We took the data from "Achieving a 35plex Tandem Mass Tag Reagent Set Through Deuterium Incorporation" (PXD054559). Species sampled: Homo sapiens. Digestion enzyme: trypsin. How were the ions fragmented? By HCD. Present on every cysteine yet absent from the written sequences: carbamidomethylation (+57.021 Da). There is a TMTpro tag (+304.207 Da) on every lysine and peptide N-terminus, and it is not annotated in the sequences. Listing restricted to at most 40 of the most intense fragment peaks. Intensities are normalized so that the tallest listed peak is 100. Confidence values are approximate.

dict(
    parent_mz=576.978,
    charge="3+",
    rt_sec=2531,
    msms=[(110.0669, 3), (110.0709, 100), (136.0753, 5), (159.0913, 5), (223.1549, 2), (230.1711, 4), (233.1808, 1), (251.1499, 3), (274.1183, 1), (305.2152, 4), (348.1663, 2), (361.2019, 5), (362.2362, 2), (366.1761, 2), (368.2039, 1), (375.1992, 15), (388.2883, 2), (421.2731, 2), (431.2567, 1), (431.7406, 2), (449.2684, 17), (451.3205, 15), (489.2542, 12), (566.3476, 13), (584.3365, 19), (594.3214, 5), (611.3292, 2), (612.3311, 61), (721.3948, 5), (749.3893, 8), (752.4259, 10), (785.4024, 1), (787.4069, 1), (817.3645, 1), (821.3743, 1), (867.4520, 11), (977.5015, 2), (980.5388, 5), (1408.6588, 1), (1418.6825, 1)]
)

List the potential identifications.
GSYHLDWDK (0.99)

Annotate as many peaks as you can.
Imm-H (110.0709), Imm-Y (136.0753), Imm-W (159.0913), internal HL-CO (223.1549), internal HL (251.1499), tag ion (305.2152), b1 (362.2362), internal HLD (366.1761), y3-NH3^2 (368.2039), b4^2 (375.1992), a2 (421.2731), b2-H2O (431.2567), b5^2 (431.7406), b2 (449.2684), y1 (451.3205), b6^2 (489.2542), y2 (566.3476), a3 (584.3365), b3-H2O (594.3214), b3 (612.3311), a4 (721.3948), b4 (749.3893), y3 (752.4259), y4 (867.4520), b6 (977.5015), y5 (980.5388)

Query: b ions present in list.
b1, b2, b3, b4, b5 and b6.

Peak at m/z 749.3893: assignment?
m/z 749.3893 is assigned as b4, that is, the first 4 residues (GSYH), charge 1+.